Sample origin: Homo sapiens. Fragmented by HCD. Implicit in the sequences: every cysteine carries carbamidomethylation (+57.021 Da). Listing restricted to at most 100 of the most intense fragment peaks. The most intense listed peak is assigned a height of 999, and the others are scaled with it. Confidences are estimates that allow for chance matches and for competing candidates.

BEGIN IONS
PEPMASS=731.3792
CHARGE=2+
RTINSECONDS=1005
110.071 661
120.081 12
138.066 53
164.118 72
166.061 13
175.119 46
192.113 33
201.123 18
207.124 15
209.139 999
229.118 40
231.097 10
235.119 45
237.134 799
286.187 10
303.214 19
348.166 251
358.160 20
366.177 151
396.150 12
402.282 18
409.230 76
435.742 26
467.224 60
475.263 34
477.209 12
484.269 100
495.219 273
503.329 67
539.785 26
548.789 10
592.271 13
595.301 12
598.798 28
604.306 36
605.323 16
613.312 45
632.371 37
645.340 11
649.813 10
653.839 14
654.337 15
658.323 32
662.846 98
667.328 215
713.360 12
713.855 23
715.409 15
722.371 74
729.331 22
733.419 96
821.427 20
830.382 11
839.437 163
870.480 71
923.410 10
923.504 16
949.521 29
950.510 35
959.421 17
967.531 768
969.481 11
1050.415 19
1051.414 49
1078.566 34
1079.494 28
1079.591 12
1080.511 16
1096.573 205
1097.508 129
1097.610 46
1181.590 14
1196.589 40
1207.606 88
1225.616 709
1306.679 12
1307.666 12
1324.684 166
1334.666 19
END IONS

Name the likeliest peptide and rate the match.
1) HVEEPHTETVRK (confidence 99%)

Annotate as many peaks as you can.
110.071	H immonium
201.123	int TV
207.124	int PH-CO
209.139	a2
229.118	int VE
231.097	int TE
235.119	int PH
237.134	b2
286.187	y2-NH3
303.214	y2
348.166	b3-H2O
358.160	int VEE
366.177	b3
402.282	y3
435.742	y7 2+
467.224	a4
475.263	y8-H2O 2+
477.209	b4-H2O
484.269	y8 2+
495.219	b4
503.329	y4
539.785	y9-H2O 2+
548.789	y9 2+
592.271	b5
604.306	y10-H2O 2+
613.312	y10 2+
632.371	y5
649.813	b11-NH3 2+
653.839	y11-H2O 2+
654.337	y11-NH3 2+
658.323	b11 2+
662.846	y11 2+
715.409	y6-H2O
722.371	prec-H2O 2+
729.331	b6
733.419	y6
830.382	b7
870.480	y7
949.521	y8-H2O
950.510	y8-NH3
959.421	b8
967.531	y8
1078.566	y9-H2O
1096.573	y9
1207.606	y10-H2O
1225.616	y10
1306.679	y11-H2O
1307.666	y11-NH3
1324.684	y11